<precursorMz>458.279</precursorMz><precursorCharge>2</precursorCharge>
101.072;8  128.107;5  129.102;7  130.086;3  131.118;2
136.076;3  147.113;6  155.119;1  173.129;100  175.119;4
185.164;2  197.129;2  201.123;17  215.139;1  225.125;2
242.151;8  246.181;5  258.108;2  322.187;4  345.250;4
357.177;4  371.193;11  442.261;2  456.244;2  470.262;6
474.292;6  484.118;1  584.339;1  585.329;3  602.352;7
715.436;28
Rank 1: TVIQEVVK
Estimated probability: 99%
Mods: none; Elemental formula: C41H74N10O13; Explained intensity: 89%; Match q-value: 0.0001; Organism: Bacillus subtilis
Assigned peaks: y1 +K (147.113), y2 +V (246.181), y3 +V (345.250), y4 +E (474.292), y5 +Q (602.352), y6 +I (715.436), b2 +TV (201.123), y1-H2O (129.102), y1-NH3 (130.086), y5-H2O (584.339), y5-NH3 (585.329), a2 (173.129), internal-IQ (242.151), internal-QE (258.108), internal-QEV (357.177), internal-IQE (371.193), internal-QEVV (456.244), internal-VIQE (470.262), imm(Q) (101.072)

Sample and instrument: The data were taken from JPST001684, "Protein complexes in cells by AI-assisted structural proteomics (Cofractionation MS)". This one is from Bacillus subtilis subsp. subtilis str. 168. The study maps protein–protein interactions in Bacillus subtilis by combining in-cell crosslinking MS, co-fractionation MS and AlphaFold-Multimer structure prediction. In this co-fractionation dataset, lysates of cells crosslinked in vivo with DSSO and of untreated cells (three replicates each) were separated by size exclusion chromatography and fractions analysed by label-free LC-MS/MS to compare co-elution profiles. The sample: strain: 168. Protease used: trypsin. Measurements were performed with Q Exactive as the instrument.